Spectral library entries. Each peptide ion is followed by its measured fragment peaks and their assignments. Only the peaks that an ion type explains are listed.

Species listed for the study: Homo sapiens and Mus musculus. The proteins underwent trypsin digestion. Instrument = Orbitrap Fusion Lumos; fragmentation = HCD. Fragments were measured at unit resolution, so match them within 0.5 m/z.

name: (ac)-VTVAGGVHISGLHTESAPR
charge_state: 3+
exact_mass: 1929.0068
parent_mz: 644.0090
mz: [175.2, 215.2, 225.2, 243.2, 324.2, 399.3, 430.3, 509.2, 527.4, 559.4, 563.6, 584.3, 626.4, 638.2, 652.9, 660.3, 731.0, 750.4, 759.6, 795.1, 797.4, 835.6, 844.6, 895.3, 967.5, 1054.6, 1055.5, 1167.6, 1168.6, 1304.7]
intensity: [8.86, 23.51, 56.93, 36.47, 30.76, 10.69, 12.41, 6.76, 8.74, 7.01, 12.20, 8.19, 11.79, 8.09, 36.91, 16.94, 13.21, 7.83, 56.64, 100.00, 12.12, 11.88, 82.76, 35.30, 12.06, 49.07, 21.23, 15.89, 10.39, 9.33]
ann: ["y1", "a2", "b2-H2O", "b2", "b3-H2O", "y7²⁺", "y4", "b6-H2O", "b6", "y5", "y17³⁺", "y11²⁺", "b7", "prec-H2O³⁺", "y12²⁺", "y6", "y14²⁺", "y15-H2O²⁺", "y15²⁺", "y16²⁺", "y7", "y17-H2O²⁺", "y17²⁺", "y18²⁺", "y9", "y10", "y10+i", "y11", "y11+i", "y12"]
Estimated confidence: very likely, 85%

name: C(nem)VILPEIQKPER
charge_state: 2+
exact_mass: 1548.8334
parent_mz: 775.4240
mz: [175.2, 201.2, 300.2, 328.1, 401.2, 402.1, 413.3, 441.2, 442.2, 498.9, 529.3, 530.3, 554.3, 555.3, 657.3, 658.4, 661.4, 770.5, 771.5, 899.5, 979.5, 996.6, 997.6, 1109.7, 1110.7, 1222.8, 1223.7]
intensity: [4.71, 3.97, 11.04, 29.30, 10.83, 3.23, 20.86, 38.67, 7.35, 32.64, 6.27, 2.99, 6.92, 9.34, 5.86, 2.87, 4.39, 9.52, 2.81, 2.78, 3.00, 100.00, 34.91, 15.01, 7.04, 4.64, 2.41]
ann: ["y1", "a1", "a2", "b2", "y3", "y3+i", "a3", "b3", "b3+i", "y8²⁺", "y4", "y4+i", "b4", "y9²⁺", "y5", "y5+i", "y11²⁺", "y6", "y6+i", "y7", "y8-NH3", "y8", "y8+i", "y9", "y9+i", "y10", "y10+i"]
Estimated confidence: near certain, 99%